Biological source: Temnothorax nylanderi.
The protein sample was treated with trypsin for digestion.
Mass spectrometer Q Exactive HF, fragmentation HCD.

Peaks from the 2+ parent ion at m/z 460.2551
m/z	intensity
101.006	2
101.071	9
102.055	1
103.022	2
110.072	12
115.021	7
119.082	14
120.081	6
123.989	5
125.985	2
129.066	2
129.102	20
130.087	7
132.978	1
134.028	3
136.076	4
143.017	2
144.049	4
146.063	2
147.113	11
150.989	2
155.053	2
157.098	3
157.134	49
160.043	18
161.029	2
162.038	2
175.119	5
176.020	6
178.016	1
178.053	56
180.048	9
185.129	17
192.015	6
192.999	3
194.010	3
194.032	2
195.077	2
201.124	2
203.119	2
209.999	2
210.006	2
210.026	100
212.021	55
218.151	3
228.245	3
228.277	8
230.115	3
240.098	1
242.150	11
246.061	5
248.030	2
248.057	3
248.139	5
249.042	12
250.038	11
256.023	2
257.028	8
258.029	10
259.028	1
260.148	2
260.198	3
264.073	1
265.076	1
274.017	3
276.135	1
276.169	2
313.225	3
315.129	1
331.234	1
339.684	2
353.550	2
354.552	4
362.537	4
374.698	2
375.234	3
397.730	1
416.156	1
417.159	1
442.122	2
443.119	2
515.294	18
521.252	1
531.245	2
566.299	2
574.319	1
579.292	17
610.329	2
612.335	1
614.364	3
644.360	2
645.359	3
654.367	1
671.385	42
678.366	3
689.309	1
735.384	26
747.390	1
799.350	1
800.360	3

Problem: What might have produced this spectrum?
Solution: ALGVGM(ox)VTR (confidence 99%)

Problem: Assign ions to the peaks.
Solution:
157.134 a2
175.119 y1
185.129 b2
242.150 b3
276.169 y2
339.684 y6++
375.234 y3
515.294 y5-CH4SO
579.292 y5
614.364 y6-CH4SO
671.385 y7-CH4SO
678.366 y6
735.384 y7

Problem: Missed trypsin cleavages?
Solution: Missed sites: 0.

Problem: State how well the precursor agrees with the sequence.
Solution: Taking 460.2551 as the calculated m/z, the error equals 0.0 ppm.

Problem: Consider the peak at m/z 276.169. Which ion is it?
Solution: Ion y2 is the peak at m/z 276.169: the last 2 residues (TR), charge 1+.

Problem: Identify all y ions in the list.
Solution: y1, y2, y3, y5, y6 and y7.